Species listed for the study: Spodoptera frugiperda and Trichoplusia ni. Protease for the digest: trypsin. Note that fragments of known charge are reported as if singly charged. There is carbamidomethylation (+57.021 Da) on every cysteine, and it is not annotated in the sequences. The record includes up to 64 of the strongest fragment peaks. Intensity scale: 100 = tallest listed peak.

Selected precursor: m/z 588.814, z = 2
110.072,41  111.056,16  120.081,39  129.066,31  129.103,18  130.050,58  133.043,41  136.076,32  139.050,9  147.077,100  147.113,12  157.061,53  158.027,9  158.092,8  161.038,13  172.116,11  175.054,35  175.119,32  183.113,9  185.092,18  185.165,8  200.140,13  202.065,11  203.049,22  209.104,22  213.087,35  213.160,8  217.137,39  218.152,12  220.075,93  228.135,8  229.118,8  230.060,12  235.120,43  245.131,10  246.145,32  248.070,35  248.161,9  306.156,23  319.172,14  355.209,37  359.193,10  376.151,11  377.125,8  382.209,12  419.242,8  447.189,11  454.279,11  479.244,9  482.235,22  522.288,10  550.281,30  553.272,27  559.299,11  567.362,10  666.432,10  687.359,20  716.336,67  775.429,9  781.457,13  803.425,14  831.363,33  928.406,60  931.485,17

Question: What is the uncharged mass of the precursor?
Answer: Multiplying (m/z − 1.00728) by 2 gives a neutral mass of 1175.613 Da.

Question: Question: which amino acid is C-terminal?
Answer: Q = glutamine.

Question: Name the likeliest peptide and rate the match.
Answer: MLPHAPGVQVQ - high, 99%

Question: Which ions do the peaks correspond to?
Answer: 147.077 -> y1, 130.050 -> y1-NH3, 110.072 -> imm(H), 217.137 -> a2, 246.145 -> y2, 129.066 -> y1-H2O, 550.281 -> b5, 306.156 -> internal PHA, 931.485 -> b9, 803.425 -> b8, 382.209 -> internal PGVQ, 559.299 -> internal PHAPGV, 522.288 -> a5, 245.131 -> b2, 775.429 -> a8, 479.244 -> b4, 228.135 -> y2-H2O, 229.118 -> y2-NH3, 419.242 -> internal LPHA